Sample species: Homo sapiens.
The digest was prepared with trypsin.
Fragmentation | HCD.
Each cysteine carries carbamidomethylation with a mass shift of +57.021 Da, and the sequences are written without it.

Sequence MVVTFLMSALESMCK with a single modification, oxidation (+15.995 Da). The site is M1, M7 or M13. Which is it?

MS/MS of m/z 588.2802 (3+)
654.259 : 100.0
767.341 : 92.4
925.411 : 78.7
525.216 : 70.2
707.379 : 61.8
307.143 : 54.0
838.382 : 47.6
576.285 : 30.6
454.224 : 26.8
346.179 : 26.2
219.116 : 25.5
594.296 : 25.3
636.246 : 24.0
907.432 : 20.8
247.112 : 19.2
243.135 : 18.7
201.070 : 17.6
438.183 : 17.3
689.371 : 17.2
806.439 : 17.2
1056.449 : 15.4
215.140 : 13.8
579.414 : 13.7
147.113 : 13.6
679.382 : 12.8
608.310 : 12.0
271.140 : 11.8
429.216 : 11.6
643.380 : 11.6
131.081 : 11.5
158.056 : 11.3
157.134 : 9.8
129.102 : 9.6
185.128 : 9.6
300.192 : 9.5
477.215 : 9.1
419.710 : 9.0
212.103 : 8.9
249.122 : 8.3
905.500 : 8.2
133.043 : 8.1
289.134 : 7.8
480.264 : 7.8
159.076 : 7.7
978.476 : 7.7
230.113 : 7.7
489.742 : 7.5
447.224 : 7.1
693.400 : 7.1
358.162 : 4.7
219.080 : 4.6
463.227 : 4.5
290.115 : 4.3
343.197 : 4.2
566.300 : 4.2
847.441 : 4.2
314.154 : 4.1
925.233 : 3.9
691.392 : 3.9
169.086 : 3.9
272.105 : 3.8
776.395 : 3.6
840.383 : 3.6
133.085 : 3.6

The assignment to M1 agrees with b3 at 346.179, b5 at 594.296 and b6 at 707.379, while the assignment to M7 does not. y5 at 654.259, y6 at 767.341 and y8 at 925.411 will fit M1 but will not fit M13. The site of modification is M1; the peptide is M(ox)VVTFLMSALESMCK.

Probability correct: 99%
Labelled peaks: y1-H2O at 129.102, int. SA-CO at 131.081, immonium C(cam) at 133.043, y1 at 147.113, int. AL-CO at 157.134, int. SA at 159.076, int. AL at 185.128, int. MS-H2O at 201.070, int. LE-CO at 215.140, int. MS at 219.080, a2 at 219.116, int. LE at 243.135, b2 at 247.112, int. TF at 249.122, y2-H2O at 289.134, y2-NH3 at 290.115, int. VVT at 300.192, y2 at 307.143, b3 at 346.179, b4-H2O at 429.216, y3 at 438.183, b4 at 447.224, y4 at 525.216, a5 at 566.300, b5-H2O at 576.285, b5 at 594.296, y5-H2O at 636.246, b6-CH4SO at 643.380, y5 at 654.259, a6 at 679.382, b6-H2O at 689.371, b6 at 707.379, y6 at 767.341, y7 at 838.382, y8 at 925.411, b9-H2O at 978.476, y9 at 1056.449